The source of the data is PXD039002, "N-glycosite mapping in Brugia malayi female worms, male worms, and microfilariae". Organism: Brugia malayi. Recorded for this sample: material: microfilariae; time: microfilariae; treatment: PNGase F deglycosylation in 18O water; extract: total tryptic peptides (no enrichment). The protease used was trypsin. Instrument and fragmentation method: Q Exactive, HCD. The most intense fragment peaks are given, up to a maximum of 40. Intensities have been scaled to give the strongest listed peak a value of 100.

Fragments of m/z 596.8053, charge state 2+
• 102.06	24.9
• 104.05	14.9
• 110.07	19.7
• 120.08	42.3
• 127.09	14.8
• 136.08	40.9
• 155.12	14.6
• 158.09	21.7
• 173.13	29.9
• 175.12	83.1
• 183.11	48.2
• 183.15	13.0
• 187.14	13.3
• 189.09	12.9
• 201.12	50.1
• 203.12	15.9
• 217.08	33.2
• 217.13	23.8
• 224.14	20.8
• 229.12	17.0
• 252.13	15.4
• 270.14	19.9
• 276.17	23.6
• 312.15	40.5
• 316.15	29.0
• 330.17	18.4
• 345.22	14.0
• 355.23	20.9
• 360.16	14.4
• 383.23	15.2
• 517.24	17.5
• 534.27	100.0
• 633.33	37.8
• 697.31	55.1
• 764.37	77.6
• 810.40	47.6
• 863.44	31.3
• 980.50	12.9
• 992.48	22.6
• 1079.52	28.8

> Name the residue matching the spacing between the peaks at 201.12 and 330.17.
The gap is 129.05, which matches glutamate (E), residue mass 129.04.

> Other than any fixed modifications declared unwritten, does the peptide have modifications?
Negative.

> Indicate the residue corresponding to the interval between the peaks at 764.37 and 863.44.
The gap is 99.07, which matches valine (V), residue mass 99.07.

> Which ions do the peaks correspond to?
| m/z | ion |
|---|---|
| 175.12 | y1+ |
| 534.27 | y4+ |
| 633.33 | y5+ |
| 764.37 | y6+ |
| 863.44 | y7+ |
| 992.48 | y8+ |
| 1079.52 | y9+ |
| 201.12 | b2+ |
| 330.17 | b3+ |
| 158.09 | y1-NH3+ |
| 517.24 | y4-NH3+ |
| 183.11 | b2-H2O+ |
| 312.15 | b3-H2O+ |
| 173.13 | a2+ |
| 189.09 | internal SE-CO |
| 217.08 | internal SE |
| 229.12 | internal EV |
| 316.15 | internal SEV |
| 360.16 | internal EVM |
| 102.06 | imm(E) |
| 104.05 | imm(M) |
| 120.08 | imm(F) |

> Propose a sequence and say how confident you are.
1) ISEVMVPFDR, probability 0.99

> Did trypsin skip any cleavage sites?
Missed sites: 0.

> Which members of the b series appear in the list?
b2 and b3.

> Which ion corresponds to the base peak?
Assignment for m/z 534.27: y4+, i.e. the last 4 residues (PFDR), charge 1+.